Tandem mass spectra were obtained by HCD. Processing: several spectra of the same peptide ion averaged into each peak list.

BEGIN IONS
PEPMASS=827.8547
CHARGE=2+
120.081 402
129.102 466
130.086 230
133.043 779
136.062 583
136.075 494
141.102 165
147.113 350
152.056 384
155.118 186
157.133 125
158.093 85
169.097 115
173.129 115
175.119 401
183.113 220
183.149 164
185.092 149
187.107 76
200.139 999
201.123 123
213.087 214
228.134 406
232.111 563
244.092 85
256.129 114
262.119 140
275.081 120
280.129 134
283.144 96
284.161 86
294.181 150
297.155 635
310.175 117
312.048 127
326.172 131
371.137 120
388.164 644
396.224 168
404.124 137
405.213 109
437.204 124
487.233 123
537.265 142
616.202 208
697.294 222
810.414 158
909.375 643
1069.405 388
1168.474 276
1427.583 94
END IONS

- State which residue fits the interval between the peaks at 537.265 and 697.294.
  The spacing comes out at 160.029. That corresponds to cysteine (C) with carbamidomethylation, residue mass 160.031.

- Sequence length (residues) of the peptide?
  The peptide is 13 residues long.

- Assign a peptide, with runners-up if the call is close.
  NLC[+57.0215]VVC[+57.0215]PDC[+57.0215]NEFK
Estimated confidence: confident, 99%

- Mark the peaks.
  200.139 a2, 133.043 immonium C(cam), 388.164 b3, 909.375 y7, 129.102 y1-H2O, 228.134 b2, 120.081 immonium F, 1069.405 y8, 147.113 y1, 1168.474 y9, 130.086 y1-NH3, 697.294 y5, 616.202 int. PDC[+57.0215]NE, 294.181 y2, 537.265 y4, 404.124 int. C[+57.0215]NE, 487.233 b4, 371.137 b3-NH3, 405.213 y3-H2O, 1427.583 y11

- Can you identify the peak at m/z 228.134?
  You are looking at b2 at m/z 228.134, which corresponds to the first 2 residues (NL), charge 1+.

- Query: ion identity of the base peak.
  The signal at m/z 200.139 corresponds to a2, namely the first 2 residues (NL), charge 1+, minus CO.